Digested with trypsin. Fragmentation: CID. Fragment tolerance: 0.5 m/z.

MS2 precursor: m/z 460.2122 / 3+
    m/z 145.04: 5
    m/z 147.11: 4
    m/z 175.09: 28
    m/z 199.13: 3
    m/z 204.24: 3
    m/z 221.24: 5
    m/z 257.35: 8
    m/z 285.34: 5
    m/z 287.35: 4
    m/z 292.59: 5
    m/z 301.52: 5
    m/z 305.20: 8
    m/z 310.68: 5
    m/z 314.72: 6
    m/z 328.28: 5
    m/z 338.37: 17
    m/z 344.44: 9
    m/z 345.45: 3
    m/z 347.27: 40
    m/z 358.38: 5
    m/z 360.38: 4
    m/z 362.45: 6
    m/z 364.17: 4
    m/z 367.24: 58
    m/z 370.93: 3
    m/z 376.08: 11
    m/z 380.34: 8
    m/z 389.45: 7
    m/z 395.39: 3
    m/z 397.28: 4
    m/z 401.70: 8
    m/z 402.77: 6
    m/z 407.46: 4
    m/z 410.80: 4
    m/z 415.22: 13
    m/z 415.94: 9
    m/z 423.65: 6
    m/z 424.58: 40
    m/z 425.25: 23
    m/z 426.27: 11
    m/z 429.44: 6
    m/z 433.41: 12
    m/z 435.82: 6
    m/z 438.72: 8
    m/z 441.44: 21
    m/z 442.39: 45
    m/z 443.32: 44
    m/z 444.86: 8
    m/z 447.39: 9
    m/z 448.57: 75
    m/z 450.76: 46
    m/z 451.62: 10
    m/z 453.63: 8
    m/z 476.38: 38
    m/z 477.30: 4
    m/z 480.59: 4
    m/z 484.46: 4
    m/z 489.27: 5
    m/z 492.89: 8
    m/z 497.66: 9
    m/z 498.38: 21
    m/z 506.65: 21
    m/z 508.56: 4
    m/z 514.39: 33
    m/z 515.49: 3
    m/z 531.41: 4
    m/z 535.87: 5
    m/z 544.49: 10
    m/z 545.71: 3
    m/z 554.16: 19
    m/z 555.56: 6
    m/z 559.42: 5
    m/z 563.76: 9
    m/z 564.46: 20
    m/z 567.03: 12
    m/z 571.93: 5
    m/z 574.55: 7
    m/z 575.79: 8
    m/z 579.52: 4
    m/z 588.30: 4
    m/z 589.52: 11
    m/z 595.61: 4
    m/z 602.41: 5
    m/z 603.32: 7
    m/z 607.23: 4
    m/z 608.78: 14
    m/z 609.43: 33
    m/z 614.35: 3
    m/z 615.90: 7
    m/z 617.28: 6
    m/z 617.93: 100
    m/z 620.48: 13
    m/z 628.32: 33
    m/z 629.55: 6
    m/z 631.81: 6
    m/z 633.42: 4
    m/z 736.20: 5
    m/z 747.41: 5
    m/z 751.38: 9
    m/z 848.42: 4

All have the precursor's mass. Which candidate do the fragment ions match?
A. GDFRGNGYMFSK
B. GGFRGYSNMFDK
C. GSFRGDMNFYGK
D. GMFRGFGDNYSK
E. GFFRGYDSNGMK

(C)
Matched b and y ions stand at 5 for A, 3 for B, 20 for C, 5 for D and 6 for E.

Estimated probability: 0.99
Fragment assignments:
204.24 → y2
367.24 → y3
380.34 → y6(2+)
433.41 → b8(2+)
441.44 → y11(3+)
448.57 → b4
514.39 → y4
515.49 → y4 M+1
544.49 → y9(2+)
617.93 → y10(2+)
620.48 → b6
628.32 → y5
751.38 → b7